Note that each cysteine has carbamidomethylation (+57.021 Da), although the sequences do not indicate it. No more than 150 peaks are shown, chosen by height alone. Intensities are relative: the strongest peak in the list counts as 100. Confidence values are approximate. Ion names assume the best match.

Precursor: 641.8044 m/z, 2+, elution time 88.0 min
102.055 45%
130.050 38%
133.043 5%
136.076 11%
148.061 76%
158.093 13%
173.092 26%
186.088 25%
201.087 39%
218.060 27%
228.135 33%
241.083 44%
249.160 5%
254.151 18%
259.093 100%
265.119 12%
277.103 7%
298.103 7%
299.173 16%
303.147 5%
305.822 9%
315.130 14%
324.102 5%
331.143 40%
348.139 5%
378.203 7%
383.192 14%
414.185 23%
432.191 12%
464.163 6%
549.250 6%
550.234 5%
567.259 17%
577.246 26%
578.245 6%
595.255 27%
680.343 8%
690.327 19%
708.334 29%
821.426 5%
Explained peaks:
m/z 148.061: y1 +E
m/z 277.103: y2 +E
m/z 348.139: y3 +A
m/z 218.060: b2 +CG
m/z 331.143: b3 +L
m/z 432.191: b4 +T
m/z 595.255: b5 +Y
m/z 708.334: b6 +I
m/z 821.426: b7 +L
m/z 130.050: y1-H2O
m/z 259.093: y2-H2O
m/z 414.185: b4-H2O
m/z 577.246: b5-H2O
m/z 690.327: b6-H2O
m/z 133.043: a1
m/z 303.147: a3
m/z 567.259: a5
m/z 680.343: a6
m/z 158.093: internal NA-CO
m/z 173.092: internal AE-CO
m/z 186.088: internal NA
m/z 201.087: internal AE
m/z 228.135: internal LN
m/z 265.119: internal TY
m/z 299.173: internal LNA
m/z 315.130: internal NAE
m/z 378.203: internal LTY
m/z 102.055: imm(E)
m/z 136.076: imm(Y)
m/z 578.245: b5-H2O M+1
Candidate: CGLTYILNAEE [99%]
Modified residues: only the fixed ones; Molecular formula: C55H87N13O20S; Calculated monoisotopic mass: 1281.5911 Da; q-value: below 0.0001; From protein: Ribosomal-ubiquitin protein RPS27A (BN1205_006260, B9PQ37); Position in protein: 144-154; Neutral mass: 1281.594 Da

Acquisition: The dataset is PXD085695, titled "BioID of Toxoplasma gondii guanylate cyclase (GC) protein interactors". Sample from Toxoplasma gondii RH. Conditions of this sample: strain: RH; material: tachyzoites (purified from human foreskin fibroblasts); treatment: biotin 160 µM; time: 18 h; medium: D10 medium on human foreskin fibroblasts; extract: streptavidin pull-down of biotinylated proteins, on-bead trypsin digest. Digestion enzyme: trypsin. The mass spectrometer used for acquisition was Q Exactive.